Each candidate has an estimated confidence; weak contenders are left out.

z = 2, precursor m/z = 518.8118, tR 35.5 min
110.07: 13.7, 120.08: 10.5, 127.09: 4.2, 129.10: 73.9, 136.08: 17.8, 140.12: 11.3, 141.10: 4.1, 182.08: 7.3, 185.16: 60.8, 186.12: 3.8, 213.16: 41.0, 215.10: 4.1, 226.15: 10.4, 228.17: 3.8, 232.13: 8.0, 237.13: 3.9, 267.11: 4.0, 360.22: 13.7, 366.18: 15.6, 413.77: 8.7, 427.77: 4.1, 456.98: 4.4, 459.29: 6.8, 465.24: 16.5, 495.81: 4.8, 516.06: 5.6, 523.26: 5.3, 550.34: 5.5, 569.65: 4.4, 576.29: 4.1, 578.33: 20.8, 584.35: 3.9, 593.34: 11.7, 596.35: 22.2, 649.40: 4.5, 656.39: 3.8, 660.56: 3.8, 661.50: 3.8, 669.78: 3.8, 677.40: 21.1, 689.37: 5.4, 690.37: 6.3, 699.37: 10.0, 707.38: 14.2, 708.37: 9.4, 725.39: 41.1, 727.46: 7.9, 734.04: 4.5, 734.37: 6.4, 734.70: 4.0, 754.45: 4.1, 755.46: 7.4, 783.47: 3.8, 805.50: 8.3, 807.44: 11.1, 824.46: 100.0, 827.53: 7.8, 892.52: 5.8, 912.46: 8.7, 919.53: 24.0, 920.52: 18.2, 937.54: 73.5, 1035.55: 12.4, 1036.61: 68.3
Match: VLVEHVKNV
Estimated confidence: 0.99
PTMs: none
Molecular formula: C47H81N13O13
Mass error: +1.3 ppm
Matched intensity: 67%
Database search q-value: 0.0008
Observed mass: 1035.609 Da
Order not shown by the fragments: none
Labelled peaks: 824.46 = y7+, 937.54 = y8+, 1036.61 = prec+, 185.16 = a2+, 725.39 = y6+, 213.16 = b2+, 919.53 = b8+, 596.35 = y5+, 677.40 = b6+, 578.33 = b5+, 920.52 = y8-NH3+, 465.24 = int. VEHV, 366.18 = int. VEH, 707.38 = y6-H2O+, 360.22 = y3+, 110.07 = H immonium, 807.44 = y7-NH3+, 708.37 = y6-NH3+, 805.50 = b7+, 232.13 = y2+, 459.29 = y4+, 550.34 = a5+, 649.40 = a6+, 215.10 = y2-NH3+, 267.11 = int. EH, 237.13 = int. HV, 228.17 = int. VK

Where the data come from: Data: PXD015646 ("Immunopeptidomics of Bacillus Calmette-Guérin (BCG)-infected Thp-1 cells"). Sample details: organism: Homo sapiens infected with Mycobacterium bovis BCG; strain: THP-1; material: macrophage-like cells (PMA-differentiated); treatment: infection with BCG-GFP; extract: HLA class I-bound peptides (W6/32 immunoprecipitation); fraction: pooled even HPLC fractions. Protease digestion: not performed. Tandem mass spectra were obtained on Orbitrap Fusion Lumos.